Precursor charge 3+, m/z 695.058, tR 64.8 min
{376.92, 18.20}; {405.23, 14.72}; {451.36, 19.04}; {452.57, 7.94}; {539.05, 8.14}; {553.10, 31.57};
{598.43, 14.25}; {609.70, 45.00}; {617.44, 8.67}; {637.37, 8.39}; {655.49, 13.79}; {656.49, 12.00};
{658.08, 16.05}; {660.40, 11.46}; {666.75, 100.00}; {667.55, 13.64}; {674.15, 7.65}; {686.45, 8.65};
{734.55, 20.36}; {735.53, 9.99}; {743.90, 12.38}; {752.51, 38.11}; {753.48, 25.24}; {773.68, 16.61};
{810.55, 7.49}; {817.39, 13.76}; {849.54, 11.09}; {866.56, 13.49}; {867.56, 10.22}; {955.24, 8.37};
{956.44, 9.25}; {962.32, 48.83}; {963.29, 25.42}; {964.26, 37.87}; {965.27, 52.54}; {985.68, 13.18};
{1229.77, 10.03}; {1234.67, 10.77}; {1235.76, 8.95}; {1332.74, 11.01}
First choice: (+304.21)-RC(+57.02)PGESLINPGFK(+304.21)
How sure: 99%
Formula: C80[13C]14H153N21[15N]4O25S; Share of listed intensity explained: 45%; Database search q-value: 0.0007; Organism: Homo sapiens; Order not shown by the fragments: R1-L7
Peaks accounted for: 376.92 -> y4²⁺ | 451.36 -> y1 | 553.10 -> b7²⁺ | 598.43 -> y2 | 609.70 -> b8²⁺ | 637.37 -> y3-H2O | 655.49 -> y3 | 666.75 -> b9²⁺ | 734.55 -> b11-H2O²⁺ or y4-H2O | 752.51 -> y4 | 817.39 -> b12²⁺ | 849.54 -> y5-NH3 | 866.56 -> y5

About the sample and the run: The material is from Homo sapiens. Sample conditions: strain: HEK293T; material: cell lysate, soluble fraction after heating; treatment: thermal gradient 42-62 °C (PISA); fraction: 2. Enzymatic digestion was performed using trypsin. Data were collected with CID fragmentation on Orbitrap Eclipse. MS2 resolution: low (0.5 m/z tolerance).